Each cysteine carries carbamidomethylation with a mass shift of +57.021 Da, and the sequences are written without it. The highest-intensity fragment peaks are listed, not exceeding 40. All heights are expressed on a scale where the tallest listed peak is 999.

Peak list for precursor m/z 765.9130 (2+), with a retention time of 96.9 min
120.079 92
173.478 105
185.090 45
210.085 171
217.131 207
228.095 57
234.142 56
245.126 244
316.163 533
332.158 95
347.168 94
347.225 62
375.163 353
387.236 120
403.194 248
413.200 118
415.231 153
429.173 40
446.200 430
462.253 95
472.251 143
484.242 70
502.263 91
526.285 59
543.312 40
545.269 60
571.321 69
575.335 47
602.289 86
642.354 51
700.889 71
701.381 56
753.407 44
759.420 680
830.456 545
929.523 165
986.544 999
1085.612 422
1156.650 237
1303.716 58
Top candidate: (carb)-SPFAVGVAPSLDLSK (90%)
Formula: C69H111N17O22
Monoisotopic mass: 1529.8090 Da
Matched intensity: 87%
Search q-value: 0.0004
Observed mass: 1529.811 Da
Labelled peaks: 986.54 y10, 759.42 y7, 830.46 y8, 316.16 internal-PFA, 446.20 b4, 1085.61 y11, 375.16 b3, 245.13 internal-PF, 1156.65 y12, 217.13 internal-PF-CO, 210.09 b2-H2O, 929.52 y9, 415.23 internal-PFAV, 472.25 internal-PFAVG, 413.20 internal-PSLD, 462.25 y4, 347.17 a3, 120.08 F immonium, 602.29 b6, 700.89 y14++, 571.32 internal-PFAVGV, 347.23 y3, 545.27 b5, 526.29 internal-PSLDL, 1303.72 y13, 228.10 b2, 234.14 y2, 575.34 y5, 185.09 internal-PS, 543.31 y11++

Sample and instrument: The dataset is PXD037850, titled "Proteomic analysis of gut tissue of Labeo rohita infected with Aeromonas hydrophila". The sample comes from Labeo rohita. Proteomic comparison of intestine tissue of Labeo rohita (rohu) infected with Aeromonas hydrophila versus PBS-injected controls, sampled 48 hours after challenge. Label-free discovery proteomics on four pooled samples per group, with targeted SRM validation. Digestion was done with trypsin. Acquired on Orbitrap Fusion with HCD.